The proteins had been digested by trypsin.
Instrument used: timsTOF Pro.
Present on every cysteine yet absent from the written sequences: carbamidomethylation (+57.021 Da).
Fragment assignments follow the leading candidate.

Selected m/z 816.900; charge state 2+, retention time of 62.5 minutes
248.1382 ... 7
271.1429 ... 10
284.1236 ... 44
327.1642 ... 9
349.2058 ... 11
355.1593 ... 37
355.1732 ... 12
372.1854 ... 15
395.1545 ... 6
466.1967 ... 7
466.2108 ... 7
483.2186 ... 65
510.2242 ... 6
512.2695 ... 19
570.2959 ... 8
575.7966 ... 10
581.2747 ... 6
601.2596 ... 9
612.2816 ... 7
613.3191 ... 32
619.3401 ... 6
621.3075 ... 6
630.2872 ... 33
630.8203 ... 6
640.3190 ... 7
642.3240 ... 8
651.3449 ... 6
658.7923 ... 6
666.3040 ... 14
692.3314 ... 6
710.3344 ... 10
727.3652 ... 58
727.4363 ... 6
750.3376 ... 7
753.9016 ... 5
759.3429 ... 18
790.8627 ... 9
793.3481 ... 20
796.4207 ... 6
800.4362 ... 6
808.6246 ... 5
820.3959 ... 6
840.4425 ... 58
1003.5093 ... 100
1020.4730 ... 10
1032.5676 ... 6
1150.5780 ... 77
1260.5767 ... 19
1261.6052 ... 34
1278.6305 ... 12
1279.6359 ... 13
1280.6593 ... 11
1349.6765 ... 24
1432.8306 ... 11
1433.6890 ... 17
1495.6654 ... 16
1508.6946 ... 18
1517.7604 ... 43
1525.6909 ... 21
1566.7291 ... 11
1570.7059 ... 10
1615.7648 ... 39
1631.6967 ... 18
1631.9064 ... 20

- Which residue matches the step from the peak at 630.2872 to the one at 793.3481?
  Observed 163.0609, residue mass 163.0633, matched to tyrosine (Y).

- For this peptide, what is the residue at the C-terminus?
  Residue: lysine (K).

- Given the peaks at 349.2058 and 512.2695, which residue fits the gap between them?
  The match is tyrosine (Y): gap 163.0637, residue mass 163.0633.

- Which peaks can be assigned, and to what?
  349.21 (y3), 512.27 (y4), 613.32 (y5), 727.37 (y6), 840.44 (y7), 1003.51 (y8), 1150.58 (y9), 575.80 (y9²⁺), 1278.63 (y10), 1349.68 (y11), 1517.76 (y13), 284.12 (b3), 355.16 (b4), 483.22 (b5), 630.29 (b6), 793.35 (b7), 1020.47 (b9), 710.33 (y6-NH3), 1261.61 (y10-NH3), 630.82 (y10-H2O²⁺), 466.20 (b5-NH3), 612.28 (b6-H2O), 327.16 (a4), 1279.64 (y10 iso1)

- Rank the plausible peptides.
  DPAAQFYLNTYTTK 0.99

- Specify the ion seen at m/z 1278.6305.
  m/z 1278.6305, ion y10, the last 10 residues (QFYLNTYTTK), charge 1+.